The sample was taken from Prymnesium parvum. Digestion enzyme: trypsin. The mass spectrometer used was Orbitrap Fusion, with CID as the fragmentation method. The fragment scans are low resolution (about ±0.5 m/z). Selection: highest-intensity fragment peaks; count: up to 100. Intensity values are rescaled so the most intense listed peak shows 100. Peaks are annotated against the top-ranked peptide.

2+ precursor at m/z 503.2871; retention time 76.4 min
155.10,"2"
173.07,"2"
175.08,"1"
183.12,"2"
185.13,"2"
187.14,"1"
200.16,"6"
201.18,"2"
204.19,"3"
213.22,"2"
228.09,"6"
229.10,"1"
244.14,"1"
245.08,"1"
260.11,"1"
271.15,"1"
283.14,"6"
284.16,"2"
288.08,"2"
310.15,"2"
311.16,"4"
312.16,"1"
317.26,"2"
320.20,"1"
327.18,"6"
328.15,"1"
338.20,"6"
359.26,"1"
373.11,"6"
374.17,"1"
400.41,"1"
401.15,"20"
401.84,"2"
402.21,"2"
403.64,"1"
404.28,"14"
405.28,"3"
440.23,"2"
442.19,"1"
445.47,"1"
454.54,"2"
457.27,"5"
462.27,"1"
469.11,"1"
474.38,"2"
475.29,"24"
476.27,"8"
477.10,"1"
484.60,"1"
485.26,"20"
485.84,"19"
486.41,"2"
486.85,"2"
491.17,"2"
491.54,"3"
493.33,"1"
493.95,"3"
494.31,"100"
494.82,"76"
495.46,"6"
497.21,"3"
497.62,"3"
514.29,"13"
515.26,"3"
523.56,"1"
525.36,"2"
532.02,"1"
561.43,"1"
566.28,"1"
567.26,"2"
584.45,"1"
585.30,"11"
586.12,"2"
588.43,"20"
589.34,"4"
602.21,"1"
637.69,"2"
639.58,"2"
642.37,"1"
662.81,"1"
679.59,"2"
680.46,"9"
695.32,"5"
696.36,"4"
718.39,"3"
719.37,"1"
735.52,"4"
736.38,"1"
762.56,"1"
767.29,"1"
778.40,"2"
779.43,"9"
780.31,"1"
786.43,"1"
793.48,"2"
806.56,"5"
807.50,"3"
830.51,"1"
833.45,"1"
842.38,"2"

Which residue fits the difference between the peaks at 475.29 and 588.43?
gap=113.14; residue=leucine or isoleucine (L/I); residue mass=113.08

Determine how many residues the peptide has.
Its length is 10 residues.

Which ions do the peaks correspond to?
200.16 = b2, 204.19 = y2, 317.26 = y3, 401.15 = b4-NH3, 404.28 = y4, 405.28 = y4 13C, 457.27 = y5-H2O, 475.29 = y5, 476.27 = y5 13C, 494.31 = parent-H2O²⁺, 514.29 = b5-NH3, 515.26 = b5-NH3 13C, 585.30 = b6-NH3, 586.12 = b6-NH3 13C, 588.43 = y6, 589.34 = y6 13C, 718.39 = y7-NH3, 719.37 = y7-NH3 13C, 735.52 = y7, 736.38 = y7 13C, 806.56 = y8, 807.50 = y8 13C

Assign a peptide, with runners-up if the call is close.
QAAFLASLGK (secure, 99%)